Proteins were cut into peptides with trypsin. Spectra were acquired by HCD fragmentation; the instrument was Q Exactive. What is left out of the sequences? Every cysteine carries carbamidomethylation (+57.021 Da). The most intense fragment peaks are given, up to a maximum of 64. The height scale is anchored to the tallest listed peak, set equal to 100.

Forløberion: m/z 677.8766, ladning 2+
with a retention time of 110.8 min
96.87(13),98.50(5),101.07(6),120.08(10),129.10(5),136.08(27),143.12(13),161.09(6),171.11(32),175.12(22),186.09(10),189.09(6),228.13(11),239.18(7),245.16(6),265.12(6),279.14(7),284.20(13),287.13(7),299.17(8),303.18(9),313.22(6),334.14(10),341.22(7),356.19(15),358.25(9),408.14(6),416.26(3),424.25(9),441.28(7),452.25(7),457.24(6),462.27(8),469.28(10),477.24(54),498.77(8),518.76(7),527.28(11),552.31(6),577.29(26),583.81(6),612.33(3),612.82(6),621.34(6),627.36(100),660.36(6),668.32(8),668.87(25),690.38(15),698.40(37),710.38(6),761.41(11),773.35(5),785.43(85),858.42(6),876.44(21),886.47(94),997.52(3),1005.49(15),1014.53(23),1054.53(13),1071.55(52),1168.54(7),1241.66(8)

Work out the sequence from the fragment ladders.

The neutral mass of the precursor (m/z 677.8766, 2+) is 1353.739 Da.

y series read C-terminus first; origin at water plus a proton (19.018):
y1 175.12: +156.10 = R
y2 303.18: +128.06 = Q
y3 416.26: +113.08 = L/I
y5 627.36: +211.10 = a gap consistent with N + P
y6 698.40: +71.04 = A
y7 785.43: +87.03 = S
y8 886.47: +101.04 = T
y9 1014.53: +128.06 = Q
y10 1071.55: +57.02 = G
y12 1241.66: +170.11 = a gap consistent with A + V, or G + L/I
Whole peptide (MH+) minus the last y ion: 113.09 = L/I

b ions read from the N-terminal end; the starting point is a proton (1.007):
b2 171.11: +170.10 = a gap consistent with A + V, or G + L/I
b3 284.20: +113.09 = L/I
b4 341.22: +57.02 = G
b5 469.28: +128.06 = Q

b 171.11 plus y 1241.66 differs from the neutral mass plus two protons by 57.02 = G

From these steps alone: LGLGQTSA[211.10 Da]LQR. Any L could be I.

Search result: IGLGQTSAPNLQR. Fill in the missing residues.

PN accounts for the 211.10 gap (calc. 211.096).
Its calculated mass is 1353.736 Da, and the precursor gives 1353.739.

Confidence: 99%
Matched peaks: 627.36 is y5 | 886.47 is y8 | 785.43 is y7 | 1071.55 is y10 | 698.40 is y6 | 171.11 is b2 | 668.87 is parent-18^2 | 1014.53 is y9 | 175.12 is y1 | 356.19 is internal NLQ | 284.20 is b3 | 1054.53 is y10-17 | 143.12 is a2 | 527.28 is y10-18^2 | 228.13 is internal NL | 186.09 is internal GQ | 469.28 is b5 | 303.18 is y2 | 299.17 is internal LGQ | 498.77 is y9-18^2 | 1241.66 is y12 | 341.22 is b4 | 441.28 is a5 | 452.25 is b5-17 | 287.13 is internal GQT | 710.38 is b8-18 | 621.34 is y12^2 | 101.07 is immonium Q | 583.81 is y11-18^2 | 313.22 is a4 | 612.82 is y12-17^2 | 161.09 is internal TS-28 | 189.09 is internal TS | 552.31 is b6-18 | 612.33 is y12-18^2 | 416.26 is y3